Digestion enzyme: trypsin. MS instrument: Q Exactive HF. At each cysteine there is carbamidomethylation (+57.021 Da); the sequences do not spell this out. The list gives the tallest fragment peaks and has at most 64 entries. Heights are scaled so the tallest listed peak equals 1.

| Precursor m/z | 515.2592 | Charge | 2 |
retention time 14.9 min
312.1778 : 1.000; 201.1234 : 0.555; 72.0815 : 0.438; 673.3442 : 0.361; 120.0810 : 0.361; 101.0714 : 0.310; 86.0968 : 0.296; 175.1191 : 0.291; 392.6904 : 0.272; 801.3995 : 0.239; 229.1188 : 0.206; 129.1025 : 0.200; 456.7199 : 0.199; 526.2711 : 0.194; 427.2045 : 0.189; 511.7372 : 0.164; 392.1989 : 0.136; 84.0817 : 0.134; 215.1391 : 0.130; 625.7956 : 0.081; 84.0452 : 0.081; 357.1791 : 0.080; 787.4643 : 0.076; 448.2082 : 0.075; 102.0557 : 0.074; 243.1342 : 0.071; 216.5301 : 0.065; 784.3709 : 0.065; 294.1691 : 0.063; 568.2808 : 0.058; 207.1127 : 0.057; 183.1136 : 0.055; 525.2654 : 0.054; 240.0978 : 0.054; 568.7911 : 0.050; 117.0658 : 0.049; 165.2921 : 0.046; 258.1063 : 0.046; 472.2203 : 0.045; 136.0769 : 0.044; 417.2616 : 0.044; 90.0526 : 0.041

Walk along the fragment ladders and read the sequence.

The precursor ion at m/z 515.2592 carries charge 2+, so its neutral mass is 1028.504 Da.

y series, reading in from the C-terminus, initial value water plus a proton (19.018):
y1 175.1191: +156.1013 = R
y2 312.1778: +137.0587 = H
y3 427.2045: +115.0267 = D
y4 526.2711: +99.0666 = V
y5 673.3442: +147.0731 = F
y6 801.3995: +128.0553 = Q
Gap between the last y ion and the whole peptide (MH+): 228.11 = a gap consistent with D + L/I, or E + V, or M + P

Series: b; read from: N-terminus; start: a proton (1.007):
b2 229.1188: +228.1115 = a gap consistent with D + L/I, or E + V, or M + P
b3 357.1791: +128.0603 = Q

Partial sequence: [228.1115 Da]QFVDHR.

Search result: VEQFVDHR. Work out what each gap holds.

VE accounts for the 228.1115 gap (calc. 228.111).
Peptide mass: 1028.504 Da (calculated).

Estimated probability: 99%
Identified fragments: {"312.1778": "y(2)", "201.1234": "a(2)", "72.0815": "immonium V", "673.3442": "y(5)", "120.0810": "immonium F", "101.0714": "immonium Q", "175.1191": "y(1)", "392.6904": "y(6)-NH3²⁺", "801.3995": "y(6)", "229.1188": "b(2)", "456.7199": "y(7)-H2O²⁺", "526.2711": "y(4)", "427.2045": "y(3)", "392.1989": "y(6)-H2O²⁺", "84.0452": "immonium E-H2O", "357.1791": "b(3)", "102.0557": "immonium E", "784.3709": "y(6)-NH3", "294.1691": "y(2)-H2O", "240.0978": "int EQ-H2O", "258.1063": "int EQ"}